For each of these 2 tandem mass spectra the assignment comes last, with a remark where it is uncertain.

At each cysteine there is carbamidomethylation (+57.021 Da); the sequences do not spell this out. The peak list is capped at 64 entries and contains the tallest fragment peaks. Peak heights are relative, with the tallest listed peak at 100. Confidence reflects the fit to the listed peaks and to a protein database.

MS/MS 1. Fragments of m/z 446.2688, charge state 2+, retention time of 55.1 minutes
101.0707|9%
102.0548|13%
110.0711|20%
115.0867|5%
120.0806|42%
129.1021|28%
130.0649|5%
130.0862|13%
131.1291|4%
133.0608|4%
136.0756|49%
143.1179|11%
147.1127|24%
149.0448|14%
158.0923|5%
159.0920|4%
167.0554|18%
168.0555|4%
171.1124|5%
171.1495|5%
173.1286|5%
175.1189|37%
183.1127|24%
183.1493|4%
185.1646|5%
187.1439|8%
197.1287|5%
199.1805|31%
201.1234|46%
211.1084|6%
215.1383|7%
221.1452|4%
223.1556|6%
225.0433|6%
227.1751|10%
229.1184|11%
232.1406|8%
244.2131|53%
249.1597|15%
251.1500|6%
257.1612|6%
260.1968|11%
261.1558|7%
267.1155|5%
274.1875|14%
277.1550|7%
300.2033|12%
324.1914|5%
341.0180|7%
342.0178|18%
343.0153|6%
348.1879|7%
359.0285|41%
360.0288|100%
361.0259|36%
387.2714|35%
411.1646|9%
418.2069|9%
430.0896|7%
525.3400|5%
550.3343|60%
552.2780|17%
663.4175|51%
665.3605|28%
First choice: IIIGFSGGK (probable, 90%); else EVLYIVR (outside chance, 10%)
Different peptides fit this precursor.
Modified residues: none
Precursor mass error: +0.6 ppm
Order taken from the database: G4-F5
Labelled peaks for the first candidate:
120.0806: F immonium
199.1805: a2
129.1021: y1-18
665.3605: y7
147.1127: y1
552.2780: y6
130.0862: y1-17
227.1751: b2
348.1879: y4
261.1558: y3

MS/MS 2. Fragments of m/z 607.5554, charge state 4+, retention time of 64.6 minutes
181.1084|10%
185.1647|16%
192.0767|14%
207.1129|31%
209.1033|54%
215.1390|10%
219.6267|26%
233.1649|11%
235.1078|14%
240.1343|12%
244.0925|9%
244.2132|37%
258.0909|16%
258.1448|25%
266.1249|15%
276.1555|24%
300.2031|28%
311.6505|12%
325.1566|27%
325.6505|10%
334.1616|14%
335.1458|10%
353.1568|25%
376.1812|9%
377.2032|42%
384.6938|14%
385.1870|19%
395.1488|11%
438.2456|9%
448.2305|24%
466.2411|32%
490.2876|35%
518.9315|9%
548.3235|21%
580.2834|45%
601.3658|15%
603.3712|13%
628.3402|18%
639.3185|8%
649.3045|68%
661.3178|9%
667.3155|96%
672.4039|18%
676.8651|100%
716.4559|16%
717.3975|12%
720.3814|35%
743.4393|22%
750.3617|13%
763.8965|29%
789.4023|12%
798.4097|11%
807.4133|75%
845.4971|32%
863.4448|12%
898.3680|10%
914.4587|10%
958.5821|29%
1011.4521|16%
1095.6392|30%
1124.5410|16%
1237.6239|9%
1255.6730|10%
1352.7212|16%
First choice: AHGSINSFSSSPCHIELILTEK (uncertain, 50%); else AHGSINSFSSSPCHIEIILTEK (uncertain, 50%)
I/L variants: identical fragment masses.
Labelled peaks for the first candidate:
676.8651: y11^2
667.3155: b7
807.4133: y14^2
649.3045: b7-18
209.1033: b2
580.2834: b6
377.2032: y3
490.2876: y4
720.3814: y12^2
845.4971: y7
466.2411: b5
207.1129: SF-28 internal
1095.6392: y9
763.8965: y13^2
958.5821: y8
325.1566: b7-18^2
353.1568: b4
258.1448: y2-18
448.2305: b5-18
276.1555: y2
548.3235: y9^2
628.3402: y10^2
716.4559: y6
1352.7212: y11
258.0909: PC internal
266.1249: b3
334.1616: b7^2
235.1078: SF internal
750.3617: PCHIEL internal
603.3712: y5
798.4097: y14-18^2
395.1488: PCH internal
181.1084: a2
335.1458: b4-18
1255.6730: y10
215.1390: LT internal
325.6505: b7-17^2
438.2456: a5
639.3185: a7

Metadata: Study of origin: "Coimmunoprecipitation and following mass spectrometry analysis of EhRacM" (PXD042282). Sample source (organism): Entamoeba histolytica HM-1:IMSS. Sample details: strain: HM-1:IMSS; material: trophozoites; genotype: empty vector (pEhEx-HA mock); treatment: DSP crosslinking; medium: BIS medium; extract: anti-HA co-immunoprecipitation eluate. Cleaved with trypsin. MS instrument: Orbitrap Fusion Lumos.